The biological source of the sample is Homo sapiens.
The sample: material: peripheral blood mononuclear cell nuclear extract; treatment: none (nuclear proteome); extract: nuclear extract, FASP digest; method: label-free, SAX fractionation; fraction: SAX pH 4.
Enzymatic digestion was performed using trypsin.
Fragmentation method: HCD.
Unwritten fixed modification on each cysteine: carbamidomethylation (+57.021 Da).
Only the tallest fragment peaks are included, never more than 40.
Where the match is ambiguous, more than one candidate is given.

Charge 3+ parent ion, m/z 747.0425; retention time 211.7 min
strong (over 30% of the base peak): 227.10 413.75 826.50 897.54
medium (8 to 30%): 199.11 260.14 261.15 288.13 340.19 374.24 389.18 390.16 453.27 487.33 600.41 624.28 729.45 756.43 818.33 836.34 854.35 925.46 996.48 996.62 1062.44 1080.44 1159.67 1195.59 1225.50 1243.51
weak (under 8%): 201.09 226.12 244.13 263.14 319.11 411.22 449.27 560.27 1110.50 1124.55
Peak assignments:
261.15  y2 +NK
374.24  y3 +L
487.33  y4 +I
600.41  y5 +I
729.45  y6 +E
826.50  y7 +P
413.75  y7²⁺
897.54  y8 +A
449.27  y8²⁺
996.62  y9 +V
1159.67  y10 +Y
288.13  b2 +TW
389.18  b3 +T
854.35  b7
1080.44  b9 +PE
1243.51  b10 +Y
244.13  y2-NH3
836.34  b7-H2O
1062.44  b9-H2O
1225.50  b10-H2O
260.14  a2
199.11  internal-TP
227.10  internal-PE
263.14  internal-YV
319.11  internal-CGT
340.19  internal-PEI
390.16  internal-PEY
411.22  internal-APEI
453.27  internal-PEII
560.27  internal-PEYVA
What it could be:
- TWTFCGTPEYVAPEIILNK, probability 99%
Modifications: only the fixed ones; Mass error: +1.2 ppm; Share of listed intensity explained: 86%; Bond coverage: 12 of 18; From protein: cGMP-dependent protein kinase 1 (PRKG1, Q13976); Protein positions: 515-533; Order taken from the database: T1-W2, F4-T7, P8-E9, N18-K19